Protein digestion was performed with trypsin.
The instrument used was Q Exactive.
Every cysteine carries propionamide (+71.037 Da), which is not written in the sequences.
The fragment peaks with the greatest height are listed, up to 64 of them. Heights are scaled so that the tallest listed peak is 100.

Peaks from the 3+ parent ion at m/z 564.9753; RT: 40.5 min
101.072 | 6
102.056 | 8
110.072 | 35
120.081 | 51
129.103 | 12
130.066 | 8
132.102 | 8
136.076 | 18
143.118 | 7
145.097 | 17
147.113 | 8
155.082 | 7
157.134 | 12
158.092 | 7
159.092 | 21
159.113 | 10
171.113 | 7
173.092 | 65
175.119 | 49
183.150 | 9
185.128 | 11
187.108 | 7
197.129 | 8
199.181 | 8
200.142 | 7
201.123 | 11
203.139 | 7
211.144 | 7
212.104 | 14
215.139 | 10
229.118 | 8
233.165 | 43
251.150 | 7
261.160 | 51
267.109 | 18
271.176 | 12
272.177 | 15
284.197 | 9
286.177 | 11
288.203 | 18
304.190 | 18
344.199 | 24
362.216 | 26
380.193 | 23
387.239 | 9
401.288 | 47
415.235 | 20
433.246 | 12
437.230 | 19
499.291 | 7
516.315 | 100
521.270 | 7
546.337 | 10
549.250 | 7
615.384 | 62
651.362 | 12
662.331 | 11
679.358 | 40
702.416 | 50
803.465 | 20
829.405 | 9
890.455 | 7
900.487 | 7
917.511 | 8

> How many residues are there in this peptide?
14 residues.

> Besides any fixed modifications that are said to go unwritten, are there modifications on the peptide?
The answer is no.

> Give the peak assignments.
102.056 immonium E; 110.072 immonium H; 158.092 y1-NH3; 159.092 immonium W; 159.113 internal SV-CO; 175.119 y1; 183.150 internal LP-CO; 187.108 internal SV; 201.123 internal DI-CO; 211.144 internal LP; 212.104 internal PN; 229.118 internal DI; 251.150 internal LH; 267.109 internal HE; 271.176 y2-NH3; 272.177 a2; 288.203 y2; 380.193 internal LHE; 401.288 y3; 437.230 b3; 499.291 y4-NH3; 516.315 y4; 615.384 y5; 651.362 a5; 679.358 b5; 702.416 y6; 803.465 y7; 890.455 b7; 900.487 y8-NH3; 917.511 y8

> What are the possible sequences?
WLHELPNTSVDILR
Confidence in the match: secure
Alternatives: none in contention

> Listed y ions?
y1, y2, y3, y4, y5, y6, y7 and y8.